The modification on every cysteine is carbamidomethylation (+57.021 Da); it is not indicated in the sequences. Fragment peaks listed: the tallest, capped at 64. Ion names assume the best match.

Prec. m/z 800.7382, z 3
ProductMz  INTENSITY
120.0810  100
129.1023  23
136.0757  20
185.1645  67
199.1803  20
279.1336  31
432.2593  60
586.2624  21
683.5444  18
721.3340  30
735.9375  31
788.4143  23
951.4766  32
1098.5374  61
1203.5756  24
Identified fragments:
y7: 788.41
y8 +Y: 951.48
y9 +F: 1098.54
b4: 432.26
b11: 1203.58
y1-18: 129.10
int. PNM[Oxidation]QV: 586.26
F immonium: 120.08
Y immonium: 136.08
Suggested sequence: KGFVPNM[Oxidation]QVEGVFYVNDALEK (90%)
Molecular formula: C109H166N26O33S | Theoretical neutral mass: 2399.1831 Da | Explained intensity: 65% | Taxon: Mus musculus | Residues whose order the peaks leave open: K1-V4, P5-G11, V15-K21

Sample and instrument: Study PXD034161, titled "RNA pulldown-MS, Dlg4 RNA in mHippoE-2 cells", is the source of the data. The sample was taken from Mus musculus. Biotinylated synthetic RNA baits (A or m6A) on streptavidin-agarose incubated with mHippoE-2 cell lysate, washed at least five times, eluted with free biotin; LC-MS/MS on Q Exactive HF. Enzymatic digestion was performed using trypsin. Mass spectrometer used: Q Exactive HF.